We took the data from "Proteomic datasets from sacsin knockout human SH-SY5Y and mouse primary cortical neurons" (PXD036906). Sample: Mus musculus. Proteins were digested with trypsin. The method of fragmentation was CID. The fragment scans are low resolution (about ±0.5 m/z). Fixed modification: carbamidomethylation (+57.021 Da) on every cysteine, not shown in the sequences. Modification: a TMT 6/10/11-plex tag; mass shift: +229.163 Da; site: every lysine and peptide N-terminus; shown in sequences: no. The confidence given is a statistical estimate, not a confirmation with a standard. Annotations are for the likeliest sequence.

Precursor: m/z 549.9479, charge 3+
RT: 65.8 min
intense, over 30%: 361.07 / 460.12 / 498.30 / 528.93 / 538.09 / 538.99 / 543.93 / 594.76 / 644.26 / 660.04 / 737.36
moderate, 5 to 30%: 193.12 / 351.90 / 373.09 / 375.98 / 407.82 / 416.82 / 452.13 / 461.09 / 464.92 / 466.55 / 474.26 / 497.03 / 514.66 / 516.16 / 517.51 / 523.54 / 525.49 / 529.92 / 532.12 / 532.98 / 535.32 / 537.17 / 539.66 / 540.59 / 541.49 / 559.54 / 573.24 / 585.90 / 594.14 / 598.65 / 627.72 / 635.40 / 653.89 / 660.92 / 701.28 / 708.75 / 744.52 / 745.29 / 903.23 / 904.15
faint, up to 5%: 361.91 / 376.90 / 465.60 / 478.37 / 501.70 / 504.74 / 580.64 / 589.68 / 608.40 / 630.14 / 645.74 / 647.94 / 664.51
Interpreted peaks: 644.26 -> b10(2+), 594.76 -> b9(2+), 361.07 -> y2, 543.93 -> precursor-H2O(3+), 538.09 -> b8(2+), 737.36 -> b11(2+), 460.12 -> y3, 635.40 -> b10-H2O(2+), 701.28 -> y5, 573.24 -> y4, 516.16 -> y8(2+), 373.09 -> b5(2+), 452.13 -> y7(2+), 461.09 -> y3 M+1, 361.91 -> y2 M+1
Putative peptide: TNGDQSDQLVWR - 99%
Formula: C67[13C]4H111N20[15N]O24 | Precursor error: +0.2 ppm | Matched intensity: 45% | Backbone bonds with an ion: 7 of 11 | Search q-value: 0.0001